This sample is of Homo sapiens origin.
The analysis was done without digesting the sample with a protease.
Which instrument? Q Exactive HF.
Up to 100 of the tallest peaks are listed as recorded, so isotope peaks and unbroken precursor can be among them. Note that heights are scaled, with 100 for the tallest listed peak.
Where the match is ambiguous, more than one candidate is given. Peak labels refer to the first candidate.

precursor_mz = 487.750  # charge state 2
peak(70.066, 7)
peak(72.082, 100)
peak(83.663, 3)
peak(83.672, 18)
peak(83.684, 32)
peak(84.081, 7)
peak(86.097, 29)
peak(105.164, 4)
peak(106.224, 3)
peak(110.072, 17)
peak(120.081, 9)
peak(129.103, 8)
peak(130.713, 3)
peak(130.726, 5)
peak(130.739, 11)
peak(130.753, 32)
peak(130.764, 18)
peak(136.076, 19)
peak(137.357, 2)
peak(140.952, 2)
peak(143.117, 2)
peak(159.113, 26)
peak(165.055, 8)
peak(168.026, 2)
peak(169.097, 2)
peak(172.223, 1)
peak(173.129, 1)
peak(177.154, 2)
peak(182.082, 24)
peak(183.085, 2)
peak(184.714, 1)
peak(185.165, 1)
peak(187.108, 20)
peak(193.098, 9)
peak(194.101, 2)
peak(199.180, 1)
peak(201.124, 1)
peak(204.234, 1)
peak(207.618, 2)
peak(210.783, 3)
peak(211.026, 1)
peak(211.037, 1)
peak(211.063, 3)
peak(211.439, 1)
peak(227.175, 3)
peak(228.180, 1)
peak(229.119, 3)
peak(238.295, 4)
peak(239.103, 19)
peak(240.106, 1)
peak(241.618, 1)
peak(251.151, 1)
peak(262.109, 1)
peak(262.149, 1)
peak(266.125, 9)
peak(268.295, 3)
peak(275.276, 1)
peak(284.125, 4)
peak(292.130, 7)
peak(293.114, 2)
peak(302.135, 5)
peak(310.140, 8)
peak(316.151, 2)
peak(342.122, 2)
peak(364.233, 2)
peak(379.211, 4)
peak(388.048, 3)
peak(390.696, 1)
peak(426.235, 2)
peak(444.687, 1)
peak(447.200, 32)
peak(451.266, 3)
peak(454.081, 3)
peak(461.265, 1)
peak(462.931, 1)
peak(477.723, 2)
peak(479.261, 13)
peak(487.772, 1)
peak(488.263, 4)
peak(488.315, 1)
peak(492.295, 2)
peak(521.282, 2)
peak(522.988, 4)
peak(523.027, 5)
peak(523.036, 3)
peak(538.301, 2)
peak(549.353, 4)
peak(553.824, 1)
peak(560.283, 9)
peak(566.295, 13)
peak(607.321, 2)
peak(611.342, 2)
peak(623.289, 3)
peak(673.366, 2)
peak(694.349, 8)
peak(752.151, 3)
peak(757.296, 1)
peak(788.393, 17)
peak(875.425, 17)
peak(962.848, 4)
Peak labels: 182.08: y1+ | 310.14: y2+ | 447.20: y3+ | 560.28: y4+ | 673.37: y5+ | 788.39: y6+ | 875.43: y7+ | 187.11: b2+ | 302.14: b3+ | 292.13: y2-H2O+ | 293.11: y2-NH3+ | 169.10: b2-H2O+ | 284.13: b3-H2O+ | 159.11: a2+ | 199.18: int(LL-CO) | 201.12: int(DL-CO) | 227.18: int(LL) | 229.12: int(DL) | 251.15: int(LH) | 266.13: int(HQ) | 316.15: int(SDL) | 364.23: int(LLH) | 379.21: int(LHQ) | 479.26: int(DLLH) | 492.30: int(LLHQ) | 72.08: imm(V) | 86.10: imm(L/I) | 110.07: imm(H) | 136.08: imm(Y) | 183.09: y1+ isotope | 228.18: int(LL) isotope
Interpretation: VSDLLHQY
Assignment confidence: firm
Formula: C44H67N11O14; Matched intensity: 55%; Bonds covered: 7 of 7; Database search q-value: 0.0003; Measured neutral mass: 973.485 Da